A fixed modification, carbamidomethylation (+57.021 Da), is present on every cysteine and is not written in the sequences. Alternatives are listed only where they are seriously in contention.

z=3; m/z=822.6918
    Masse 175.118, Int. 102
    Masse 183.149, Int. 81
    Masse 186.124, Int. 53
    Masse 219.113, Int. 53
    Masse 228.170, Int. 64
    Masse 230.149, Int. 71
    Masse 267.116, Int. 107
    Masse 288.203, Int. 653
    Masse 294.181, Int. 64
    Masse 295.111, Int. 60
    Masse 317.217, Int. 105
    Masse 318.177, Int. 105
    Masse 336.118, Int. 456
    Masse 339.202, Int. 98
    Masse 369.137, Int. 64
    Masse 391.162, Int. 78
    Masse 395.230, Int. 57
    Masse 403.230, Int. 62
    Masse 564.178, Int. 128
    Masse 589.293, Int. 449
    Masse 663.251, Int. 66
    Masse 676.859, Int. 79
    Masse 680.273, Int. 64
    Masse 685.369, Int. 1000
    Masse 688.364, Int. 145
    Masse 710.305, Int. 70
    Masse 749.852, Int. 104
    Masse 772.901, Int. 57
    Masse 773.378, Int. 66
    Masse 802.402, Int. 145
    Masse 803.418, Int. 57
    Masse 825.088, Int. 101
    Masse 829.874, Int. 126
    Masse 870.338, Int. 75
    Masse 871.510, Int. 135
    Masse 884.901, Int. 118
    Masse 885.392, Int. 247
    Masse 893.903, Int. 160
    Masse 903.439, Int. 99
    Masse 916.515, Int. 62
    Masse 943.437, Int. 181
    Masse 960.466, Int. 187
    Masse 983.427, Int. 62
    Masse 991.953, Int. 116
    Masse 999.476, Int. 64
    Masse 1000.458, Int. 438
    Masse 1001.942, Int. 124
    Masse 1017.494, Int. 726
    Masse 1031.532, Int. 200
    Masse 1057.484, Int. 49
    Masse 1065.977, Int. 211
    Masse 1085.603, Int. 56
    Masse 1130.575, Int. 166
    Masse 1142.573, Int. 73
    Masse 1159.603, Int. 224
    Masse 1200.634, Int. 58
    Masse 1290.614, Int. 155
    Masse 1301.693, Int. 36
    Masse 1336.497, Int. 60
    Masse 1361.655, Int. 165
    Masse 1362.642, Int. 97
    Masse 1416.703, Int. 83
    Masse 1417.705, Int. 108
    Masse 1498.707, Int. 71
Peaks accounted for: y10 (1017.494); y2 (288.203); b3 (336.118); y5 (589.293); y18^2+ (1000.458); y16-17^2+ (885.392); y19^2+ (1065.977); y9 (960.466); y17^2+ (943.437); y11 (1130.575); y13 (1361.655); y16^2+ (893.903); y12 (1290.614); y6 (688.364); y7 (802.402); b5-17 (564.178); y15^2+ (829.874); y16-18^2+ (884.901); y18-17^2+ (991.953); internal YM-28 (267.116); y14^2+ (749.852); y1 (175.118); y8 (903.439); y14 (1498.707); b6-17 (663.251); internal CHA (369.137); b6 (680.273); y10-18 (999.476); y3 (403.230); internal YM (295.111); b11 (1336.497)
First choice: GDYMNVQCHACIGGTNVGEDIR
Estimated confidence: 0.99
Modified residues: only the fixed ones
Calculated monoisotopic mass: 2465.0522 Da
Error: +0.6 ppm
Intensity explained: 61%
From protein: Eukaryotic initiation factor 4A-III (EIF4A3, P38919)
Position in protein: 130-151
Neutral mass: 2465.054 Da
Residues the ladder does not order: G1-Y3, G18-E19
Probably mixed in: VKDTDDVPMILVGNK (2+), giving b2 (228.170); y3 (318.177); y8 (871.510); y10 (1085.603); y11 (1200.634); y13 (1416.703)

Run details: Species sampled: Homo sapiens. Sample conditions: material: peripheral blood mononuclear cell nuclear extract; treatment: none (nuclear proteome); extract: nuclear extract, FASP digest; method: label-free, SAX fractionation; fraction: SAX pH 8. Fragmented by HCD.